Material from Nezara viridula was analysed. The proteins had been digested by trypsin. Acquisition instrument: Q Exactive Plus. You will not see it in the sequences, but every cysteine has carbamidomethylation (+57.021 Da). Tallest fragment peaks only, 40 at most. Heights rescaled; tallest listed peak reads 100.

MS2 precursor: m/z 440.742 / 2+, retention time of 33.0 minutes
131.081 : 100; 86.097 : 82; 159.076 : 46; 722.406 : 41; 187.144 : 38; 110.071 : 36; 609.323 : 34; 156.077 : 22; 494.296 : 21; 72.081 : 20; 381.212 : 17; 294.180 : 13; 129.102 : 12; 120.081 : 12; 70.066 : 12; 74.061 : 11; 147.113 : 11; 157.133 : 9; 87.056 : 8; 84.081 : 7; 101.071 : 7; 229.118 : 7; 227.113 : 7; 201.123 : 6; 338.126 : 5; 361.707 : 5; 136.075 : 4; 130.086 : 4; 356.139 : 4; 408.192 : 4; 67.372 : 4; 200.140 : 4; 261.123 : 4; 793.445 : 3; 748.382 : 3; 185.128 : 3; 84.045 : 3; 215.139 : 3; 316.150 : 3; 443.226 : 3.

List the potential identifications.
{"SALDLSFK": "99%"}

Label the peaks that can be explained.
84.081 = K-NH3 immonium | 86.097 = L/I immonium | 120.081 = F immonium | 129.102 = y1-H2O | 130.086 = y1-NH3 | 131.081 = a2 | 147.113 = y1 | 157.133 = AL-CO internal | 159.076 = b2 | 185.128 = AL internal | 201.123 = LS internal | 229.118 = LD internal | 294.180 = y2 | 316.150 = DLS internal | 361.707 = y6++ | 381.212 = y3 | 494.296 = y4 | 609.323 = y5 | 722.406 = y6 | 793.445 = y7

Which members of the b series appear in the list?
b2.